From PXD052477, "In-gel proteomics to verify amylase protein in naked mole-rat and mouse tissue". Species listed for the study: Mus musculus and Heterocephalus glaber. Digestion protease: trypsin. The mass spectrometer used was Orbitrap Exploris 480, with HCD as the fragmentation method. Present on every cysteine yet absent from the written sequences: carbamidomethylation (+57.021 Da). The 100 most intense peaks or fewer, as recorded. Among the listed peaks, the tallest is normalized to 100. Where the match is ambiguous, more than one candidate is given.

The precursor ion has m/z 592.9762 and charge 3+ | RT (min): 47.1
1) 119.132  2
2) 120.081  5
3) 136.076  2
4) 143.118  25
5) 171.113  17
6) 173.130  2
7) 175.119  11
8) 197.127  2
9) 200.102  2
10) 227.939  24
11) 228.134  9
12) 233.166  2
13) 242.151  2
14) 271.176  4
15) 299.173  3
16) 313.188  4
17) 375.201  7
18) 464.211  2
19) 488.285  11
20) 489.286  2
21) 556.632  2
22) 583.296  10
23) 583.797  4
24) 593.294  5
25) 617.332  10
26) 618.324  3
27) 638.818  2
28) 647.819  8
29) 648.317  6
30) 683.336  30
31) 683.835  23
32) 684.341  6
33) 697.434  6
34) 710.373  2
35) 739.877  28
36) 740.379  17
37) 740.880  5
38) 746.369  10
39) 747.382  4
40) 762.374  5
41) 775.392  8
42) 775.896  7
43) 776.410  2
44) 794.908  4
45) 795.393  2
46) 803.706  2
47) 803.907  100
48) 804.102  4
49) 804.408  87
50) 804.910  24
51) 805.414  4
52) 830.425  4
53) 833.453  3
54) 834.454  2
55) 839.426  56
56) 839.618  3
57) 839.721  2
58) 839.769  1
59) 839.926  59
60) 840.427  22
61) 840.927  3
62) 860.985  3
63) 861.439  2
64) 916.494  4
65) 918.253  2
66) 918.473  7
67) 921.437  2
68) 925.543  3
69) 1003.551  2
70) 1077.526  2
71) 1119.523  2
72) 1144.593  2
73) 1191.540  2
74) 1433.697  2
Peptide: VAGALAEAGVGLEEIAER and a sodium ion in place of a proton (+21.982 Da), position not fixed by the fragments [strong]
Ion assignments: 143.118 = a2 | 171.113 = b2 | 175.119 = y1 | 200.102 = int AGA | 228.134 = b3 | 242.151 = int GAL | 271.176 = a4 | 299.173 = b4 | 313.188 = int AGAL | 375.201 = y3 | 488.285 = y4 | 489.286 = y4 iso1 | 617.332 = y5 | 638.818 = y12-H2O²⁺ | 647.819 = y12²⁺ | 648.317 = y12²⁺ iso1 | 683.336 = y13²⁺ | 683.835 = y13²⁺ iso1 | 684.341 = y13²⁺ iso2 | 739.877 = y14²⁺ | 740.379 = y14²⁺ iso1 | 740.880 = y14²⁺ iso2 | 746.369 = y6 | 762.374 = b9 | 775.392 = y15²⁺ | 775.896 = y15²⁺ iso1 | 794.908 = y16-H2O²⁺ | 795.393 = y16-NH3²⁺ | 803.907 = y16²⁺ | 804.408 = y16²⁺ iso1 | 804.910 = y16²⁺ iso2 | 805.414 = y16²⁺ iso3 | 830.425 = y17-H2O²⁺ | 833.453 = a10 | 834.454 = a10 iso1 | 839.426 = y17²⁺ | 861.439 = b10 | 918.473 = b11